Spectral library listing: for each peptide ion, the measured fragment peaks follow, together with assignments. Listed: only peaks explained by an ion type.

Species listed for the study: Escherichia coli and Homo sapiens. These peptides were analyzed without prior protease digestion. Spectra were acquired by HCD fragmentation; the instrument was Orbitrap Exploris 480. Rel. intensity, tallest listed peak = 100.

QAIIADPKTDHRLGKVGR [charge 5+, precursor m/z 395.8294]
110.071: 9% <H immonium>
157.133: 8% <internal AI-CO>
172.108: 6% <a2>
175.119: 5% <y1>
182.093: 13% <b2-H2O>
183.077: 4% <b2-NH3>
185.128: 4% <internal AI>
200.102: 5% <b2>
226.155: 12% <internal PK>
232.141: 14% <y2>
295.176: 10% <b3-H2O>
300.155: 6% <internal IAD>
308.195: 100% <y8+++>
313.186: 9% <b3>
331.208: 11% <y3>
380.216: 7% <y10+++>
393.259: 5% <y7++>
408.264: 5% <b4-H2O>
409.250: 3% <b4-NH3>
422.917: 11% <y11+++>
442.229: 29% <internal DPKT>
455.269: 46% <y12+++>
461.788: 44% <y8++>
479.300: 5% <b5-H2O>
493.611: 4% <y13+++>
517.292: 16% <y14+++>
519.299: 5% <y9++>
554.982: 6% <y15+++>
569.826: 21% <y10++>
594.326: 26% <b6-H2O>
633.872: 9% <y11++>
682.400: 12% <y12++>
ID confidence: 99%

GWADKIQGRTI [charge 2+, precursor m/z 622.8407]
159.092: 7% <W immonium>
216.113: 51% <a2>
233.150: 5% <y2>
242.151: 9% <internal IQ>
244.107: 91% <b2>
315.148: 12% <b3>
408.259: 19% <y7++>
428.252: 6% <internal ADKI>
430.172: 12% <b4>
446.273: 37% <y4>
465.772: 16% <y8++>
492.781: 4% <y9-NH3++>
501.292: 33% <y9++>
506.771: 9% <b9++>
556.319: 6% <y5-H2O>
574.331: 91% <y5>
594.330: 11% <y10++>
613.838: 14% <parent-H2O++>
614.335: 17% <parent-H2O++ isotope>
643.360: 6% <a6>
653.341: 8% <b6-H2O>
671.352: 21% <b6>
687.415: 100% <y6>
799.411: 7% <b7>
815.510: 47% <y7>
913.513: 5% <y8-NH3>
930.536: 63% <y8>
984.552: 6% <y9-NH3>
1001.574: 70% <y9>
ID confidence: 99%

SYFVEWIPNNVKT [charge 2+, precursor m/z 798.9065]
120.081: 31% <F immonium>
136.075: 8% <Y immonium>
159.092: 8% <W immonium>
201.123: 2% <internal VE-CO>
212.102: 4% <internal PN>
219.149: 15% <internal FV-CO>
223.108: 37% <a2>
229.118: 4% <internal VE>
247.144: 10% <internal FV>
248.161: 9% <y2>
251.103: 43% <b2>
283.144: 2% <internal YF-CO>
311.138: 3% <internal YF>
326.146: 16% <internal PNN>
376.187: 7% <internal FVE>
397.220: 9% <internal WIP>
398.171: 37% <b3>
415.197: 4% <internal VEW>
425.214: 28% <internal PNNV>
439.229: 2% <internal IPNN>
461.272: 4% <y4>
469.245: 3% <a4>
479.227: 4% <b4-H2O>
497.240: 8% <b4>
553.309: 13% <internal PNNVK>
562.262: 3% <internal FVEW>
575.311: 2% <y5>
598.283: 3% <a5>
608.272: 6% <b5-H2O>
626.282: 8% <b5>
654.357: 5% <y6-H2O>
655.342: 9% <y6-NH3>
672.367: 100% <y6>
768.423: 2% <y7-NH3>
784.369: 2% <a6>
785.452: 22% <y7>
794.352: 3% <b6-H2O>
812.359: 6% <b6>
925.448: 3% <b7>
971.530: 23% <y8>
1082.566: 5% <y9-H2O>
1083.552: 3% <y9-NH3>
1100.574: 26% <y9>
1199.644: 13% <y10>
1346.707: 5% <y11>
ID confidence: 99%